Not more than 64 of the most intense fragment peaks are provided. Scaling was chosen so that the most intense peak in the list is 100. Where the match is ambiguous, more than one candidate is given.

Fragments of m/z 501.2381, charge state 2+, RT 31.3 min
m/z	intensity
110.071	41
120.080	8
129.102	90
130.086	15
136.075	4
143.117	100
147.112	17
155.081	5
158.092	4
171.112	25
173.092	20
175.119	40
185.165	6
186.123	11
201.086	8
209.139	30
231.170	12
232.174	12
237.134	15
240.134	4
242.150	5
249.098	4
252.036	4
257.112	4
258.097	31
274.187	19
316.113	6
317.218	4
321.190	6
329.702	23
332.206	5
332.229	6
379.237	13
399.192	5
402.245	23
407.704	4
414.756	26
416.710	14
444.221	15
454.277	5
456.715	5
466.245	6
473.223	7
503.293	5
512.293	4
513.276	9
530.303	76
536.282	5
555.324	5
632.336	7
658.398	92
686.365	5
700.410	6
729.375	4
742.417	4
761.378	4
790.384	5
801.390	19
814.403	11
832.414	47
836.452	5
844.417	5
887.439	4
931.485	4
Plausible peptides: {"AEDMTHGLK": "high, 90%"}
PTMs: none
Theoretical neutral mass: 1000.4648 Da
Intensity explained: 23%
Bond coverage: 6 of 8
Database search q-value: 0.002
Observed mass: 1000.462 Da
Order taken from the database: A1-E2, G7-L8
Peak assignments:
- 110.071: imm(H)
- 129.102: y1-H2O
- 130.086: y1-NH3
- 147.112: y1
- 173.092: a2
- 201.086: b2
- 316.113: b3
- 317.218: y3
- 454.277: y4
- 456.715: y8-H2O 2+
- 555.324: y5
- 686.365: y6
- 801.390: y7

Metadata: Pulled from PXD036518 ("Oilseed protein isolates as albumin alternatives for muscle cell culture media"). Sample conditions: organism: Brassica napus; material: rapeseed protein isolate; extract: alkaline extraction, acid precipitation, soluble at pH 7.2, ultrafiltration 3 kDa. Digested with trypsin. Spectra from Orbitrap Exploris 480, fragmentation method HCD.